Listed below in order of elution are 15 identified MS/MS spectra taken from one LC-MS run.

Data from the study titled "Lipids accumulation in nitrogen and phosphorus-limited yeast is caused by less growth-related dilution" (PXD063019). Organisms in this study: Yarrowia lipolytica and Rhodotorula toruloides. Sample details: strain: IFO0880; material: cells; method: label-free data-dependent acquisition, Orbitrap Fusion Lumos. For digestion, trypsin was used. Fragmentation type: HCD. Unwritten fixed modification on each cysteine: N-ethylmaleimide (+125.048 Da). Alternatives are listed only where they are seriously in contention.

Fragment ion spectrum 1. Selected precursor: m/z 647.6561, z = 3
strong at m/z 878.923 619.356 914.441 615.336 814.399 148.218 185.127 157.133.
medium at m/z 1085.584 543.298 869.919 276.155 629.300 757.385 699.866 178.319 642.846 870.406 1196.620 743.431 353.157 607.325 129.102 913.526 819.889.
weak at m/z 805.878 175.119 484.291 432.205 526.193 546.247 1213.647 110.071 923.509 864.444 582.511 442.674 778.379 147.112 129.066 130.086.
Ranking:
- LAENDNAQGDAVKPLEEK: 99%
Elemental formula: C81H133N23O32; Theoretical neutral mass: 1939.9487 Da; Order taken from the database: G9-D10, A11-V12, P14-E16
Peak assignments: {"129.102": "y1-18", "130.086": "y1-17", "147.112": "y1", "157.133": "a2", "185.127": "b2", "276.155": "y2", "543.298": "y10^2", "607.325": "y11^2", "615.336": "y5", "642.846": "y12^2", "699.866": "y13^2", "743.431": "y6", "757.385": "y14^2", "805.878": "y15-17^2", "814.399": "y15^2", "869.919": "y16-18^2", "870.406": "y16-17^2", "878.923": "y16^2", "913.526": "y8", "914.441": "y17^2", "1085.584": "y10", "1196.620": "y11-17", "1213.647": "y11"}

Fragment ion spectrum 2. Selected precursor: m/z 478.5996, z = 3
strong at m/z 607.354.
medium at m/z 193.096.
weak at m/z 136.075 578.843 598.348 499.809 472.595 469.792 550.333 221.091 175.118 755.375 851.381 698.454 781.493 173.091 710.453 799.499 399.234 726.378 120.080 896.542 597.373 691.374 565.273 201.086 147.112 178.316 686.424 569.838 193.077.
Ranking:
- GYGGTGSRPLIISR: 90%
Elemental formula: C62H104N20O19; Theoretical neutral mass: 1432.7787 Da; Order taken from the database: G1-Y2, G6-R8, P9-S13
Peak assignments: {"136.075": "imm Y", "175.118": "y1", "193.096": "a2", "221.091": "b2", "472.595": "prec-18^3", "499.809": "y9^2", "550.333": "y10^2", "569.838": "y11-18^2", "578.843": "y11^2", "598.348": "y12-18^2", "607.354": "y12^2", "698.454": "y6"}

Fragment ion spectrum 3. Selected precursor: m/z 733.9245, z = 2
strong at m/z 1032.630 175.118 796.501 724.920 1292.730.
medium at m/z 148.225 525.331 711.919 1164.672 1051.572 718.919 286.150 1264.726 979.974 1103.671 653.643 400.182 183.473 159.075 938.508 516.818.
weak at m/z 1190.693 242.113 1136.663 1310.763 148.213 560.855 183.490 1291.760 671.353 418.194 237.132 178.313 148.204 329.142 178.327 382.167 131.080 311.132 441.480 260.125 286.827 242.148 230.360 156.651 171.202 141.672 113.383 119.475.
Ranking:
- SATSAPRPGILIQR: 99%
Elemental formula: C63H111N21O19; Theoretical neutral mass: 1465.8365 Da; Order taken from the database: S1-A2, P6-R7, P8-I10
Peak assignments: {"131.080": "a2", "159.075": "b2", "175.118": "y1", "242.113": "b3-18", "242.148": "IQ internal", "260.125": "b3", "286.150": "y2-17", "329.142": "b4-18", "400.182": "b5-18", "418.194": "b5", "516.818": "y9-17^2", "525.331": "y9^2", "560.855": "y10^2", "671.353": "b7", "724.920": "prec-18^2", "796.501": "y7", "938.508": "b10", "1032.630": "y9-17", "1051.572": "b11", "1103.671": "y10-17", "1164.672": "b12", "1190.693": "y11-17", "1291.760": "y12-17", "1292.730": "b13"}

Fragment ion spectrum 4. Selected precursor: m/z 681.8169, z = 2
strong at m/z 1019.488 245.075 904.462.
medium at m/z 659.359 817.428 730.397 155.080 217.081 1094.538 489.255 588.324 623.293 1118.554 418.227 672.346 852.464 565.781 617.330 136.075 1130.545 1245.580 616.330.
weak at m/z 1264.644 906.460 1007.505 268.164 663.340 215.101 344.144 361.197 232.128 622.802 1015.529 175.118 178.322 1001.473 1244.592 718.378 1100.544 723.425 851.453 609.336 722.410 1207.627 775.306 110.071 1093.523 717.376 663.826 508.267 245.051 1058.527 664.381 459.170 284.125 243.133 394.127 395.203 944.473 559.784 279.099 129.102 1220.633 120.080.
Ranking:
- DEVDSSAAVQWR: 99%
Elemental formula: C57H87N17O22; Theoretical neutral mass: 1361.6212 Da; Order taken from the database: D1-E2
Peak assignments: {"175.118": "y1", "215.101": "VD internal", "217.081": "a2", "245.075": "b2", "344.144": "b3", "361.197": "y2", "459.170": "b4", "489.255": "y3", "559.784": "y10^2", "588.324": "y4", "659.359": "y5", "730.397": "y6", "775.306": "b8", "817.428": "y7", "904.462": "y8", "1001.473": "y9-18", "1019.488": "y9", "1100.544": "y10-18", "1118.554": "y10"}

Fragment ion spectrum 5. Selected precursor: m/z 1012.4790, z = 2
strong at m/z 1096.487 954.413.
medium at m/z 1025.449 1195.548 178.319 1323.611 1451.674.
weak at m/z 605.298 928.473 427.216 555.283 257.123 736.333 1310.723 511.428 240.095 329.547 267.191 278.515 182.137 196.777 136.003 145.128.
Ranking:
- TLTEQQQVAASMMTNSQR: 90%
Elemental formula: C80H138N26O31S2; Theoretical neutral mass: 2022.9463 Da; Order taken from the database: T1-Q5, S11-M12, T14-R18
Peak assignments: {"257.123": "QQ internal", "427.216": "b4-18", "605.298": "y5", "736.333": "y6", "928.473": "b8", "954.413": "y8", "1025.449": "y9", "1096.487": "y10", "1195.548": "y11", "1323.611": "y12", "1451.674": "y13"}

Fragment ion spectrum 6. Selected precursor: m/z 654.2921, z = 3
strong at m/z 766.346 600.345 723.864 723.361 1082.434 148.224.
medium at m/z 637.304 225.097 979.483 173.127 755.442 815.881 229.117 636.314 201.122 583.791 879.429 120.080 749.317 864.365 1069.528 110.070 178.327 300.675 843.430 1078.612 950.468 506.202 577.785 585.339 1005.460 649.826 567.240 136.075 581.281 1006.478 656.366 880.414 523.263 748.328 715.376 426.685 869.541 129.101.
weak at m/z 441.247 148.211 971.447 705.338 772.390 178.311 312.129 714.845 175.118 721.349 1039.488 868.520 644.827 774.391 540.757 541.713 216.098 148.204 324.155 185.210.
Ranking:
- AHEIQGCM[+15.9949]ALENSFNR: 99%
Elemental formula: C81H125N25O28S2; Theoretical neutral mass: 1959.8567 Da; Order taken from the database: A1-G6, S13-N15
Peak assignments: {"110.070": "imm H", "120.080": "imm F", "175.118": "y1", "506.202": "b8^2", "523.263": "y4", "636.314": "b6", "637.304": "y5", "748.328": "y6-18", "749.317": "y6-17", "766.346": "y6", "864.365": "b7", "879.429": "y7", "950.468": "y8", "1082.434": "b9"}

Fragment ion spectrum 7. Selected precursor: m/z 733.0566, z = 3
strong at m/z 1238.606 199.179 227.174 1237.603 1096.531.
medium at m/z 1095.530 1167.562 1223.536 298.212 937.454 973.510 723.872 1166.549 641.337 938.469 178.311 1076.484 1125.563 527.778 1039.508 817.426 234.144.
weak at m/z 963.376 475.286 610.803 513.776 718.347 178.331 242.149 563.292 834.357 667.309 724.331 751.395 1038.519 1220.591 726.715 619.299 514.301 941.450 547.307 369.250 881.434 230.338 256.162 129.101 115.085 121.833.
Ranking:
- AMLGRPSNNLAVGVVGM[+15.9949]PNVGK: 90%
Elemental formula: C93H161N29O28S2; Theoretical neutral mass: 2196.1507 Da; Order taken from the database: A1-N9, G16-M17, P18-K22
Peak assignments: {"129.101": "y1-18", "514.301": "y5", "527.778": "b10^2", "563.292": "b11^2", "641.337": "b13^2", "718.347": "y7", "817.426": "y8", "941.450": "b9", "973.510": "y10", "1125.563": "b11"}

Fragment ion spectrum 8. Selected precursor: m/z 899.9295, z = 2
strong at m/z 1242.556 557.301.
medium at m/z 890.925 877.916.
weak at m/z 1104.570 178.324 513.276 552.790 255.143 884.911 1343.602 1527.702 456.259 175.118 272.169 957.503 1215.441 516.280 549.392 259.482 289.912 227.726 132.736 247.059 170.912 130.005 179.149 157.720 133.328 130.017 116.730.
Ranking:
- CASFGSPPRVDTPSPR: 90%
Elemental formula: C77H119N23O25S; Theoretical neutral mass: 1797.8468 Da; Order taken from the database: C1-D11, P13-S14
Peak assignments: {"175.118": "y1", "255.143": "y2-17", "272.169": "y2", "456.259": "y4", "552.790": "y10-17^2", "557.301": "y5", "890.925": "prec-18^2", "1104.570": "y10-17", "1242.556": "b11", "1343.602": "b12", "1527.702": "b14"}

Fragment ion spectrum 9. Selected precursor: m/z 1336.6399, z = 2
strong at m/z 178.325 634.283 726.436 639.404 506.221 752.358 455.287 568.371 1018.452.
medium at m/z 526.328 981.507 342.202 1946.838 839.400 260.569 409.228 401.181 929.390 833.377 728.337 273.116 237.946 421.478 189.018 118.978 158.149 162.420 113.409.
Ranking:
- LIVELASPAGSSSNAQEGQAQQQSGQS: 90%
Elemental formula: C108H178N34O45; Theoretical neutral mass: 2671.2685 Da; Order taken from the database: L1-E4, P8-E17, G18-Q19, A20-Q21, Q23-S27
Peak assignments: {"273.116": "y3-18", "342.202": "IVE internal", "401.181": "SNAQ internal", "455.287": "b4", "506.221": "y5", "568.371": "b5", "634.283": "y6", "639.404": "b6", "726.436": "b7", "833.377": "y8", "1018.452": "y10", "1946.838": "y20"}

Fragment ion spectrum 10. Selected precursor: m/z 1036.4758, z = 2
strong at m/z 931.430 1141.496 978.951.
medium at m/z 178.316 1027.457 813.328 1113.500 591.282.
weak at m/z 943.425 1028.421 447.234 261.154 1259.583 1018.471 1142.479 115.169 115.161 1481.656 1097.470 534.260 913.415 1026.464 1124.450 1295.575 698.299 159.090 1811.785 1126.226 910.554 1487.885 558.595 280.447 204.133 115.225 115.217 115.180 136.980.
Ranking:
- DAPREEDNTLPGWGSWGGK: 99%
Elemental formula: C90H130N26O31; Theoretical neutral mass: 2070.9395 Da; Order taken from the database: P3-E6, N8-T9, P11-G12, G18-K19
Peak assignments: {"159.090": "imm W", "204.133": "y2", "261.154": "y3", "447.234": "y4", "534.260": "y5", "591.282": "y6", "698.299": "b6", "813.328": "b7", "913.415": "y9-18", "931.430": "y9", "943.425": "y17^2", "978.951": "y18^2", "1027.457": "prec-18^2", "1028.421": "b9", "1113.500": "a10", "1141.496": "b10", "1259.583": "y12", "1295.575": "b12", "1481.656": "b13", "1811.785": "b16"}

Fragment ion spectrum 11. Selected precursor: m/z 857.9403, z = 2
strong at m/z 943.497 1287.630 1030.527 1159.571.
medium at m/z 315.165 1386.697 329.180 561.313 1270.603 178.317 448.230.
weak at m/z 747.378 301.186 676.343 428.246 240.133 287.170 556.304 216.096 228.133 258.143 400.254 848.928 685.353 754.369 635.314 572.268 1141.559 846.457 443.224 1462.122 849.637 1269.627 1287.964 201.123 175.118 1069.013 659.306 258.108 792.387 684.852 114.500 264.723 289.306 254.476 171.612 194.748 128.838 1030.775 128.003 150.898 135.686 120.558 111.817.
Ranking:
- ISGAVQESPVADISWR: 99%
Elemental formula: C75H119N21O25; Theoretical neutral mass: 1713.8686 Da; Order taken from the database: I1-S2, S14-W15
Peak assignments: {"175.118": "y1", "201.123": "b2", "216.096": "SGA internal", "228.133": "VQ internal", "240.133": "b3-18", "258.108": "QE internal", "258.143": "b3", "301.186": "a4", "315.165": "SGAV internal", "329.180": "b4", "400.254": "a5", "428.246": "b5", "448.230": "y3", "556.304": "b6", "561.313": "y4", "635.314": "y11-18^2", "659.306": "y5-17", "676.343": "y5", "684.852": "y12-18^2", "685.353": "b7", "747.378": "y6", "754.369": "b8-18", "792.387": "y15-18^2", "846.457": "y7", "848.928": "prec-18^2", "943.497": "y8", "1030.527": "y9", "1141.559": "y10-18", "1159.571": "y10", "1269.627": "y11-18", "1270.603": "y11-17", "1287.630": "y11", "1386.697": "y12"}

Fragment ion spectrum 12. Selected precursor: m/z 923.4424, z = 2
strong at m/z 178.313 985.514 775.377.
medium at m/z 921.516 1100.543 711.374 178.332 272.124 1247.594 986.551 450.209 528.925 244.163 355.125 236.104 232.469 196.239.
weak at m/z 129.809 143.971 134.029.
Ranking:
- GVDVNNFDPIPLDQM[+15.9949]R: 90%
Elemental formula: C79H124N22O27S; Theoretical neutral mass: 1844.8727 Da; Order taken from the database: G1-D3, V4-F7, P9-I10, P11-D13, Q14-R16
Peak assignments: {"272.124": "b3", "450.209": "y3", "711.374": "y6-64", "775.377": "y6", "921.516": "y8-64", "985.514": "y8", "1100.543": "y9"}

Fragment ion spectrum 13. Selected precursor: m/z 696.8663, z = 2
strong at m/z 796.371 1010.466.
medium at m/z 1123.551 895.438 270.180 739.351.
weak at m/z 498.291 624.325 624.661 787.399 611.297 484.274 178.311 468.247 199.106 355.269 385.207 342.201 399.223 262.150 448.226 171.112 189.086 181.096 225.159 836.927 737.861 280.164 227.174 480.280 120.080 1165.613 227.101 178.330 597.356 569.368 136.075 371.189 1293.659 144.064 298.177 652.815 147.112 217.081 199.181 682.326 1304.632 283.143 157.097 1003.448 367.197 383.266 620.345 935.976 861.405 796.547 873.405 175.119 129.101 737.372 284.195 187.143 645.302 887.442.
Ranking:
- VGILDVGGAYWSR: 99%
Elemental formula: C64H97N17O18; Theoretical neutral mass: 1391.7197 Da; Order taken from the database: none
Peak assignments: {"129.101": "a2", "136.075": "imm Y", "157.097": "b2", "171.112": "GI internal", "175.119": "y1", "199.181": "IL-28 internal", "227.174": "IL internal", "262.150": "y2", "270.180": "b3", "284.195": "GIL internal", "342.201": "ILD internal", "355.269": "a4", "383.266": "b4", "385.207": "LDVG internal", "399.223": "GILD internal", "448.226": "y3", "480.280": "b5-18", "498.291": "b5", "569.368": "a6", "597.356": "b6", "611.297": "y4", "682.326": "y5", "739.351": "y6", "796.371": "y7", "895.438": "y8", "1010.466": "y9", "1123.551": "y10", "1293.659": "y12"}

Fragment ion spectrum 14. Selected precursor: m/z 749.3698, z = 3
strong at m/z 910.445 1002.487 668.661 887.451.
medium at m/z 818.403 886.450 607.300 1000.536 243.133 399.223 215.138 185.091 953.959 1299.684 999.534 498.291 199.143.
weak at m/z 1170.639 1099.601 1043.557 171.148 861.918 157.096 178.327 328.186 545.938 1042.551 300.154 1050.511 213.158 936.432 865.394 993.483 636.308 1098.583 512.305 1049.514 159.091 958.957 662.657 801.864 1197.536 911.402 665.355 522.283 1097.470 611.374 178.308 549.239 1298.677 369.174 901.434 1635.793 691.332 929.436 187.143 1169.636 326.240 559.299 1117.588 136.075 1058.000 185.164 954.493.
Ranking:
- IEPSPSPYEEYSSHLQLAAK: 90%
Elemental formula: C101H152N24O34; Theoretical neutral mass: 2245.0903 Da; Order taken from the database: I1-E2, P7-E10, Y11-K20
Peak assignments: {"136.075": "imm Y", "215.138": "a2", "243.133": "b2", "369.174": "PSPS internal", "559.299": "y10^2", "636.308": "y17^3", "668.661": "y18^3", "818.403": "y14^2", "861.918": "y15^2", "901.434": "y16-18^2", "910.445": "y16^2", "953.959": "y17^2", "993.483": "y18-18^2", "1002.487": "y18^2", "1058.000": "y19-18^2", "1117.588": "y10", "1635.793": "y14"}

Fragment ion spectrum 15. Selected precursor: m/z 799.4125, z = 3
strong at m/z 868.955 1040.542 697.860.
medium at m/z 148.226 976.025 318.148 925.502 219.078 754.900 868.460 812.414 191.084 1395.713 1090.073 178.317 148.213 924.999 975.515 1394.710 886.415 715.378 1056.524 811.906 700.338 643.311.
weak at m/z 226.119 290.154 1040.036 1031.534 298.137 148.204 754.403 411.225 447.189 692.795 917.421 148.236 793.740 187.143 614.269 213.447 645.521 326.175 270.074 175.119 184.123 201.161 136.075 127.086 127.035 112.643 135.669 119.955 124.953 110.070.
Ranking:
- M[+15.9949]AVETLLDLPQLAVSHASASGNR: 99%
Elemental formula: C101H170N30O35S; Theoretical neutral mass: 2395.2166 Da; Order taken from the database: M1-A2, P10-L12, A13-V14, S15-N22
Peak assignments: {"110.070": "imm H", "175.119": "y1", "191.084": "a2", "219.078": "b2", "290.154": "a3", "318.148": "b3", "447.189": "b4", "643.311": "b6-18", "697.860": "y14^2", "754.403": "y15^2", "793.740": "prec-17^3", "811.906": "y16^2", "868.460": "y17^2", "886.415": "y9", "924.999": "y18^2", "925.502": "y18^2 isotope", "975.515": "y19^2", "976.025": "y19^2 isotope", "1031.534": "y20-17^2", "1040.036": "y20^2", "1056.524": "y11", "1394.710": "y14", "1395.713": "y14 isotope"}